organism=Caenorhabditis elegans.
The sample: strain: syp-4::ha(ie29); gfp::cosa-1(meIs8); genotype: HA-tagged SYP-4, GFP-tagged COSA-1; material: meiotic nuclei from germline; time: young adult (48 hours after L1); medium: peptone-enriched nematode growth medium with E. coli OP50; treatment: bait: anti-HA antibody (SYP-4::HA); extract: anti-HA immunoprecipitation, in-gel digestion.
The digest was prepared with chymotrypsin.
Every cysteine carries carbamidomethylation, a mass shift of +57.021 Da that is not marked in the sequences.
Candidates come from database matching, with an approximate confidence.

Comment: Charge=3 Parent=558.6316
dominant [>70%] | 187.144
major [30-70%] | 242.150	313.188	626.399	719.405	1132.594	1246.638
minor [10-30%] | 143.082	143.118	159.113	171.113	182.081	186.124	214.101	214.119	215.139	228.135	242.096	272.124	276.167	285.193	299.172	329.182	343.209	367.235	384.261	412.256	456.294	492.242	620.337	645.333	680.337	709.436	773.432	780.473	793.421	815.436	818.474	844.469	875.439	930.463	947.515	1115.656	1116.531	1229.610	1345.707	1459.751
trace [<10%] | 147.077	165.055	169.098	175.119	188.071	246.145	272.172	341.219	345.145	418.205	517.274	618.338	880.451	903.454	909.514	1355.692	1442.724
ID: TLNVNGQEVVKSETR - 99%
Mods: none
Elemental formula: C69H120N22O26
Mass error: -0.9 ppm
Matched intensity: 37%
Cleavages seen: 11 of 14
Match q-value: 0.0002
Precursor neutral mass: 1672.873 Da
Cleavage: one end was not made by the enzyme
Order not fixed by the main ion series: T1-L2, G6-Q7, S12-E13
Peaks accounted for: {"187.144": "a2", "1246.638": "y11", "1132.594": "y10", "719.405": "y6", "215.139": "b2", "818.474": "y7", "620.337": "y5", "947.515": "y8", "492.242": "y4", "276.167": "y2", "1459.751": "y13", "1229.610": "y11-NH3", "1345.707": "y12", "329.182": "b3", "1442.724": "y13-NH3", "175.119": "y1"}